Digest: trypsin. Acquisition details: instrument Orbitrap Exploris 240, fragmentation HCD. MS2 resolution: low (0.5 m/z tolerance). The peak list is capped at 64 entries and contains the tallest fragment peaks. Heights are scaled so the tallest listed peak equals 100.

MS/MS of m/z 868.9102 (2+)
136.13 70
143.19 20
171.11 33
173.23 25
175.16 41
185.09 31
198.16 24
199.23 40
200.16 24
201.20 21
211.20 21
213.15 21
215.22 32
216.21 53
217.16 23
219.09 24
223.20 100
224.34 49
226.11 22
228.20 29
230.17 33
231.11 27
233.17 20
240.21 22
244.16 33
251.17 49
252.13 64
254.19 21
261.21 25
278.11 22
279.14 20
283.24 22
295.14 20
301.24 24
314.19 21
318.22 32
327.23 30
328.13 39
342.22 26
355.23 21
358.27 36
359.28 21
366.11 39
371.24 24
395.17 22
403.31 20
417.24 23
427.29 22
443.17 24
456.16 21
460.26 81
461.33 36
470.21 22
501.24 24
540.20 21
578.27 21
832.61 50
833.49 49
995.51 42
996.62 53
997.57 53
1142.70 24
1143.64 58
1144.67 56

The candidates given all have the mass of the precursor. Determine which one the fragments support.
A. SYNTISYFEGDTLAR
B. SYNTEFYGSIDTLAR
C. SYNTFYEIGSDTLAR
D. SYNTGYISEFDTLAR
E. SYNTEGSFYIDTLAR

Option B. Number of matched b and y ions: 4 for A, 7 for B, 5 for C, 5 for D and 5 for E.

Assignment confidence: 0.99
Fragment annotation:
  223.20 a2
  460.26 y4
  136.13 imm(Y)
  832.61 y8
  251.17 b2
  995.51 y9
  175.16 y1
  228.20 y2-H2O
  342.22 y3-NH3
  1142.70 y10
  578.27 b5-NH3
  359.28 y3
  233.17 b2-H2O